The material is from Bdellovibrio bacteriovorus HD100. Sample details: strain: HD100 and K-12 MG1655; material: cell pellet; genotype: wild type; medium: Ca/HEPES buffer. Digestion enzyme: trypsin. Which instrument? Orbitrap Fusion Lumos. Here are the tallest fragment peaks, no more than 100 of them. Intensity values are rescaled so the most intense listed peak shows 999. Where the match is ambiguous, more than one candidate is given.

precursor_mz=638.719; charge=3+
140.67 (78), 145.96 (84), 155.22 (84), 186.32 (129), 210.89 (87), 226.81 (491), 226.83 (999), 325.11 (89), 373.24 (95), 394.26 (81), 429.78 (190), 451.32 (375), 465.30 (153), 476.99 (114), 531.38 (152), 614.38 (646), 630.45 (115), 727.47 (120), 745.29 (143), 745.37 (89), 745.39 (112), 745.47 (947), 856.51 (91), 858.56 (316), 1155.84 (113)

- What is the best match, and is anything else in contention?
  [+304.2071]-LIVDLAEELYK[+304.2071], 0.99

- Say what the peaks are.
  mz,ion
451.32,y1
531.38,b2
614.38,y2
630.45,b3
727.47,y3
745.47,b4
856.51,y4
858.56,b5

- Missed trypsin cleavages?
  No site was missed.